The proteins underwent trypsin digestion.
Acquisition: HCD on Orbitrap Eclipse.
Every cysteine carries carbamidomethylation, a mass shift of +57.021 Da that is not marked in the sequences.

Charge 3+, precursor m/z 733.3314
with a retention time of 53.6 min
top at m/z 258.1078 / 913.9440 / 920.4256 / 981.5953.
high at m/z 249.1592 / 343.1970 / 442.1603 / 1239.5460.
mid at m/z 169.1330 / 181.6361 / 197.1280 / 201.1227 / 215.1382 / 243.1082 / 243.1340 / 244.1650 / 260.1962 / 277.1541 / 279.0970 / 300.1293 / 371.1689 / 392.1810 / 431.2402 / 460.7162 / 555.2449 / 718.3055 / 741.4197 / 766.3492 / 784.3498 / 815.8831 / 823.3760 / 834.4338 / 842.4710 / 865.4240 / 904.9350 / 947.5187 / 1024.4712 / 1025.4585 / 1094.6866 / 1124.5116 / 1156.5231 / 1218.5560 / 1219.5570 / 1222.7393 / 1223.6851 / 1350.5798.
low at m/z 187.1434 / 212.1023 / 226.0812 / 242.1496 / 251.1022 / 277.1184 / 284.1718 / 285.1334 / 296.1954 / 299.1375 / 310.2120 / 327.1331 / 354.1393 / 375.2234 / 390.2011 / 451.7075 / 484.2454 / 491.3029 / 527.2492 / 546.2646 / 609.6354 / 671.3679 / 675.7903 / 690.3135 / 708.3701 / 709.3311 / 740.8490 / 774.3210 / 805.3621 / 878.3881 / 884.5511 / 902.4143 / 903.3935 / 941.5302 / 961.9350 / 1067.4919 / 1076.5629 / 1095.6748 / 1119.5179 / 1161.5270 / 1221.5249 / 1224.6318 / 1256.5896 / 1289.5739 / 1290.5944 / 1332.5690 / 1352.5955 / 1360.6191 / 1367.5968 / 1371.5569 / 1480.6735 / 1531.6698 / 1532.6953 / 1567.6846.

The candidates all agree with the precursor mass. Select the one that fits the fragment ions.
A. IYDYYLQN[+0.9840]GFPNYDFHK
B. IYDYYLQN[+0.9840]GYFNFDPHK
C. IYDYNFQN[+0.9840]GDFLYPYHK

A, IYDYYLQN[+0.9840]GFPNYDFHK. b and y ions that find a matching peak: 17 for A, 11 for B and 4 for C.

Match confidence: near certain
Fragment matches:
249.1592  a2
277.1541  b2
284.1718  y2
392.1810  b3
431.2402  y3
442.1603  int(YDY)
451.7075  y7-18^2+
460.7162  y7^2+
527.2492  a4
546.2646  y4
555.2449  b4
675.7903  y11-17^2+
690.3135  a5
709.3311  y5
718.3055  b5
740.8490  y12^2+
774.3210  int(PNYDFH)
805.3621  y6-18
823.3760  y6
902.4143  y7-18
903.3935  y7-17
920.4256  y7
1067.4919  y8
1124.5116  y9
1221.5249  y10-18
1239.5460  y10
1350.5798  y11-17
1367.5968  y11
1480.6735  y12